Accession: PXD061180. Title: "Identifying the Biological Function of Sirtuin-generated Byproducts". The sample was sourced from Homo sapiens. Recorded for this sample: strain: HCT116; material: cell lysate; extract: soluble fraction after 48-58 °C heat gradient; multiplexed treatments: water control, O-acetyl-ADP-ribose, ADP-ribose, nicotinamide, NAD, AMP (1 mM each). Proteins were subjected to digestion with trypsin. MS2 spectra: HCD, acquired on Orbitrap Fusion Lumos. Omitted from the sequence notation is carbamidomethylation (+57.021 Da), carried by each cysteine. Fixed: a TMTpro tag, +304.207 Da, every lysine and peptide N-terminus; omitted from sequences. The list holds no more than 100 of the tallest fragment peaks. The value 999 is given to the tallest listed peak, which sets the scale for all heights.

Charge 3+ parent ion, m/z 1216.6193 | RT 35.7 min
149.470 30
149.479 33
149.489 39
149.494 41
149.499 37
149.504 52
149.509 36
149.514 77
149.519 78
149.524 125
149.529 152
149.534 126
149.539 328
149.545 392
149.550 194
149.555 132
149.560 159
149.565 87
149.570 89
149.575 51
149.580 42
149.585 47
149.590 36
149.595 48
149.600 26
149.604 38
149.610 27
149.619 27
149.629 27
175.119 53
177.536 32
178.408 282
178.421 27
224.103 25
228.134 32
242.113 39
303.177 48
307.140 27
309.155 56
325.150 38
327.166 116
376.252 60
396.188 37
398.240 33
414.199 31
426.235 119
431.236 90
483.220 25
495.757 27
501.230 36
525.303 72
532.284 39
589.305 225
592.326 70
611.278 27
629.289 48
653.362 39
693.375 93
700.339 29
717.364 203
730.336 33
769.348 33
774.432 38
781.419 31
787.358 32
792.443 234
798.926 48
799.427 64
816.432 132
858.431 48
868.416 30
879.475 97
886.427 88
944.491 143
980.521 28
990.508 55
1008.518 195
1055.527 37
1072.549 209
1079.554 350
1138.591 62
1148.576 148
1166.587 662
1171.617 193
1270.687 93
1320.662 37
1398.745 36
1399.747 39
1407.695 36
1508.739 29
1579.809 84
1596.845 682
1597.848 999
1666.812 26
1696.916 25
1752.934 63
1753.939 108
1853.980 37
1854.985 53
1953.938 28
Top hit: ASETVSEASPGSTASQTGVPTQVVQQVQGTQQR
Match probability: 99%
Molecular formula: C144[13C]7H252N44[15N]2O58
Share of listed intensity explained: 65%
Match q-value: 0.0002
Protein: MHC class II regulatory factor RFX1 (RFX1, P22670)
Residues: 112-144
Protein's organism: Homo sapiens
Fragment matches:
175.119 → y1
303.177 → y2
431.236 → y3
532.284 → y4
589.305 → y5
717.364 → y6
816.432 → y7
944.491 → y8
1072.549 → y9
1171.617 → y10
1270.687 → y11
1398.745 → y12
1596.845 → y14
798.926 → y14++
1752.934 → y16
1853.980 → y17
376.252 → b1
592.326 → b3
693.375 → b4
792.443 → b5
879.475 → b6
1008.518 → b7
1079.554 → b8
1166.587 → b9
1320.662 → b11
1407.695 → b12
1508.739 → b13
1666.812 → b15
700.339 → y6-NH3
1055.527 → y9-NH3
1579.809 → y14-NH3
774.432 → b5-H2O
990.508 → b7-H2O
1148.576 → b9-H2O
980.521 → a7
1138.591 → a9
224.103 → internal-SPG-H2O
228.134 → internal-QV
242.113 → internal-SPG
309.155 → internal-PTQ-H2O
327.166 → internal-PTQ
414.199 → internal-PGSTA
426.235 → internal-VPTQ
501.230 → internal-PGSTAS
525.303 → internal-PTQVV
653.362 → internal-PTQVVQ
799.427 → y14++ M+1
1399.747 → y12 M+1
1597.848 → y14 M+1
1753.939 → y16 M+1
1854.985 → y17 M+1